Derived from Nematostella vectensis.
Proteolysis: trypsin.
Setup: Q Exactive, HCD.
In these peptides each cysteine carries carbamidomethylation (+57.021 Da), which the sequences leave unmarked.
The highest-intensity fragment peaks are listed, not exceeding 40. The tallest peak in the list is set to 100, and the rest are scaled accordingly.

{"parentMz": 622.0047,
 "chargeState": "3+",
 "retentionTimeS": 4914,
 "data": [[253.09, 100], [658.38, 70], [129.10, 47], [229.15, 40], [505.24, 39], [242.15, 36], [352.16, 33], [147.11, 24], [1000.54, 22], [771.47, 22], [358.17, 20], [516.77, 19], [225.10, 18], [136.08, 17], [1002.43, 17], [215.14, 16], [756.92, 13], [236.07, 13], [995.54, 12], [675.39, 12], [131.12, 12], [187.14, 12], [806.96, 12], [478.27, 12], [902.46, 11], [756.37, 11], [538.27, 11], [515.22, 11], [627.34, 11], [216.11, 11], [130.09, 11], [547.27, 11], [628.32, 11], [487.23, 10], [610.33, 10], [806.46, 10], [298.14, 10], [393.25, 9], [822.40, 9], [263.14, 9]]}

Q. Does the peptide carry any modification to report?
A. None to report.

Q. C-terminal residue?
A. K (lysine).

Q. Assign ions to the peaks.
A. 253.09 (b(2)); 658.38 (y(6)); 129.10 (y(1)-H2O); 242.15 (internal-LQ); 352.16 (b(3)); 147.11 (y(1)); 771.47 (y(7)); 225.10 (a(2)); 136.08 (imm Y); 215.14 (internal-TL); 756.92 (y(13)++); 995.54 (y(9)); 675.39 (y(12)++); 187.14 (internal-TL-CO); 806.96 (y(14)++ 13C); 756.37 (b(6)); 538.27 (b(9)-H2O++); 515.22 (b(4)); 130.09 (y(1)-NH3); 547.27 (b(9)++); 487.23 (a(4)); 610.33 (y(11)-NH3++); 806.46 (y(14)++); 298.14 (internal-PAE); 263.14 (internal-VY)

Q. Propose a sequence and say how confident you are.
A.
  DHVYLQLSHLPAETLK: 0.99

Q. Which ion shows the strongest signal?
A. The ion at m/z 253.09 is b(2), corresponding to the first 2 residues (DH), charge 1+.

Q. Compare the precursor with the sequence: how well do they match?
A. With a calculated m/z of 622.0036, the error comes to +1.7 ppm.

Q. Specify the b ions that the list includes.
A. b2, b3, b4, b6 and b9.

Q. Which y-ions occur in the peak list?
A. y1, y6, y7, y9, y12, y13 and y14.